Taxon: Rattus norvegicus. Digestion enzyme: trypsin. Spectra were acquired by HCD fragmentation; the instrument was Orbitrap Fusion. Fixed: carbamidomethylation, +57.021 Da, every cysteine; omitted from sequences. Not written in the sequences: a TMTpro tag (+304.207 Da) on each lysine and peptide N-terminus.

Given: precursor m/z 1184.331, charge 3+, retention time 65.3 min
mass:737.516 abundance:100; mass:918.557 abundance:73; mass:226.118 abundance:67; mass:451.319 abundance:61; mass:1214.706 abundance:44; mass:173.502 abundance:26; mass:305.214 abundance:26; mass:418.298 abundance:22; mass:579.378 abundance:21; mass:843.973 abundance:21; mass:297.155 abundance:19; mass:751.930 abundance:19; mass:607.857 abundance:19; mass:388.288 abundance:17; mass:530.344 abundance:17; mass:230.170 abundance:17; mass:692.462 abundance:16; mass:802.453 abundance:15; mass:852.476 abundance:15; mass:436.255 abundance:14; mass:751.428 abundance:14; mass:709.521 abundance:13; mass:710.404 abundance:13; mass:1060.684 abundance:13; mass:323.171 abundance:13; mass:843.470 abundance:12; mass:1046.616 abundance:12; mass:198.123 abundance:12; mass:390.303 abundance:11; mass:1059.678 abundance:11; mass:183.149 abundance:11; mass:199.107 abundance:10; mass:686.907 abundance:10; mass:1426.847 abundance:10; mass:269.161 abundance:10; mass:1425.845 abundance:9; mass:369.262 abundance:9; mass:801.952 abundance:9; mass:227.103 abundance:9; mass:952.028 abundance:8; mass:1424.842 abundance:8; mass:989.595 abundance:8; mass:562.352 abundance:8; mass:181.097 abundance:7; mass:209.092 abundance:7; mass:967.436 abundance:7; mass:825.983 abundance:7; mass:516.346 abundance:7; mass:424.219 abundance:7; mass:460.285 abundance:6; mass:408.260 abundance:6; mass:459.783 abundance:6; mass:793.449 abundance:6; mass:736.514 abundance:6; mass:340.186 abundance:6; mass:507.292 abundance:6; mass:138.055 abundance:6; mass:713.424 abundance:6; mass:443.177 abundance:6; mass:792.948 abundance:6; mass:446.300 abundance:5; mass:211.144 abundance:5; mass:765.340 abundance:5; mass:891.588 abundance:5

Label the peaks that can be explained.
y1 +K (451.319), y2 +Q (579.378), y3 +L (692.462), y5 +PE (918.557), y5^2 (459.783), y6 +A (989.595), y7 +G (1046.616), y9 +PA (1214.706), y9^2 (607.857), y11 +PL (1424.842), b1 +K (737.516), b1^2 (369.262), b3 +PG (891.588), b3^2 (446.300), b5 +PA (1059.678), b5^2 (530.344), b8^2 +PSE (686.907), b9^2 +E (751.428), b10^2 +T (801.952), b11^2 +T (852.476), y2-17 (562.352), b10-18^2 (792.948), b11-18^2 (843.470), a1 (709.521), internal TP-18 (181.097), internal PL-28 (183.149), internal PQ-28 (198.123), internal TP (199.107), internal PE-18 (209.092), internal PL (211.144), internal PQ (226.118), internal PE (227.103), internal PAGA (297.155), internal PQP (323.171), internal PEL (340.186), internal PTPQ (424.219), internal PQPL (436.255), internal PSEE (443.177), internal PLPAGA (507.292), intact tag (305.214), y5^2+i (460.285), b9^2+i (751.930), b10-18^2+i (793.449), b10^2+i (802.453), b11-18^2+i (843.973), b5+i (1060.684), y11+i (1425.845), y11+2i (1426.847)

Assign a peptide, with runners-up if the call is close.
KPGPAPSEETTPTPQPLPAGAPELQK
Conf.: 99%

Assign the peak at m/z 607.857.
The signal at m/z 607.857 corresponds to y9^2, namely the last 9 residues (PAGAPELQK), charge 2+.

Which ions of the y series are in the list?
y1, y2, y3, y5, y6, y7, y9 and y11.

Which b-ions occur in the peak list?
b1, b3, b5, b8, b9, b10 and b11.

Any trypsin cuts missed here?
Zero.